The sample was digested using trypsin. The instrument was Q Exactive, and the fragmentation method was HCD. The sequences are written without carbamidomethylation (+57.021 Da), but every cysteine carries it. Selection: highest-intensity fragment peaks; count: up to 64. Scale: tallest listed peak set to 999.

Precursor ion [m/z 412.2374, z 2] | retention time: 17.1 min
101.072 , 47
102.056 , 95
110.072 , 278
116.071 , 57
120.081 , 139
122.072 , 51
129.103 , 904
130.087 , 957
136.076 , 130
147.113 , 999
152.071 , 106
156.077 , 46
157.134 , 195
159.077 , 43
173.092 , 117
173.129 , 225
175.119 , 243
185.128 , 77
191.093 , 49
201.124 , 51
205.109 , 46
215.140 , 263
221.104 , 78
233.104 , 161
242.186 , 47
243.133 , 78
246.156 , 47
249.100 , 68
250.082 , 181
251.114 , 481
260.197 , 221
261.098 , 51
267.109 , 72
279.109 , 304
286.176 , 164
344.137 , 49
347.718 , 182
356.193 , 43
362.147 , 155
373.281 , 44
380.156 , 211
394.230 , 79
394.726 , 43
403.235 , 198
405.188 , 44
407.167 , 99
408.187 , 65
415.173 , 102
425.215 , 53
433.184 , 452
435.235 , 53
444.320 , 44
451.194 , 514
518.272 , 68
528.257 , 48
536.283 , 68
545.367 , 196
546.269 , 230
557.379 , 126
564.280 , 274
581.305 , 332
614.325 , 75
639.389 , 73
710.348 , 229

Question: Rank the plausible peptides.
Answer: {"PSHELLK": 0.90}

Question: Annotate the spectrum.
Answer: 102.056 -> immonium E; 110.072 -> immonium H; 129.103 -> y1-H2O; 130.087 -> y1-NH3; 147.113 -> y1; 242.186 -> y2-H2O; 260.197 -> y2; 373.281 -> y3; 403.235 -> parent-H2O++; 433.184 -> b4-H2O; 451.194 -> b4; 536.283 -> a5; 546.269 -> b5-H2O; 564.280 -> b5; 639.389 -> y5